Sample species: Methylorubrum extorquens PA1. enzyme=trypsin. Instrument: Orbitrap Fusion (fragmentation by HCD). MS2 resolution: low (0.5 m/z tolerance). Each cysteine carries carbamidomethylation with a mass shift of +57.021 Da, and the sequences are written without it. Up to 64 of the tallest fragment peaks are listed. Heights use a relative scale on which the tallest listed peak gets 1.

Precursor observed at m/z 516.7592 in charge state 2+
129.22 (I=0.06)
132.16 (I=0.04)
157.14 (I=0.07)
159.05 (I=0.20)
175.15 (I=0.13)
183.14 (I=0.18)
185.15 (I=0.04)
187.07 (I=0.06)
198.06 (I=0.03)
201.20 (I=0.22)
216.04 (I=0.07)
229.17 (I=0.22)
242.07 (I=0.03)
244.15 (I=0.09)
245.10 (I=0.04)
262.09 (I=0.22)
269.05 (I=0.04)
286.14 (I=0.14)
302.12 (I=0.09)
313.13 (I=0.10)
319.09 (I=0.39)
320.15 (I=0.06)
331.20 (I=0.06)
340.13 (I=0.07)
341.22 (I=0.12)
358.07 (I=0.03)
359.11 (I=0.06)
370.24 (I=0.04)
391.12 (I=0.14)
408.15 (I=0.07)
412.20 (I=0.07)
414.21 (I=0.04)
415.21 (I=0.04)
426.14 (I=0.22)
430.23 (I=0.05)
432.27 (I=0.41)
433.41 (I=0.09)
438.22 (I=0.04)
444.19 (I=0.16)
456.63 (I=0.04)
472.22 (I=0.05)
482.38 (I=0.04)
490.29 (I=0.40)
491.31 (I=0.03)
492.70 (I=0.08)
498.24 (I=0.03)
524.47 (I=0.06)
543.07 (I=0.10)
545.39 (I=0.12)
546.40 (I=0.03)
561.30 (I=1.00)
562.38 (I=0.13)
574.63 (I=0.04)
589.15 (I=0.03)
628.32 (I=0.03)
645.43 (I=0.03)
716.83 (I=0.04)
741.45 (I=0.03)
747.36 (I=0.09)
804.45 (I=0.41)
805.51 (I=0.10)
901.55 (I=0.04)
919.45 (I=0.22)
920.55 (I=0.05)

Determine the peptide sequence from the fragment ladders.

Precursor neutral mass is 1031.504 Da (m/z 516.7592, charge state 2+).

y ladder (C-terminus first), start = water + proton (19.018):
y1 175.15: +156.13 = R
y2 262.09: +86.94 = S
y3 391.12: +129.03 = E
y4 490.29: +99.17 = V
y5 561.30: +71.01 = A
y6 747.36: +186.06 = W
y7 804.45: +57.09 = G
y8 919.45: +115.00 = D
Last y ion to whole peptide (MH+): 113.06 = L/I

Reading from the N-terminal end, the b series starts at a proton (1.007):
b2 229.17: +228.16 = maybe D + L/I, or E + V, or M + P, or N + N; order not shown
b3 286.14: +56.97 = G

Sequence matched: LDGWAVESR (theoretical mass 1031.504 Da). The steps do not tell L from I, so the letters chosen there are not shown by the ladders.

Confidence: confident
Identified fragments: y1 (175.15), y2 (262.09), y3 (391.12), y4 (490.29), y5 (561.30), y6 (747.36), y7 (804.45), y8 (919.45), b2 (229.17), b3 (286.14), y1-H2O (157.14), y2-H2O (244.15), a2 (201.20), a4 (444.19), Imm-W (159.05), y4 13C (491.31), y5 13C (562.38), y7 13C (805.51), y8 13C (920.55)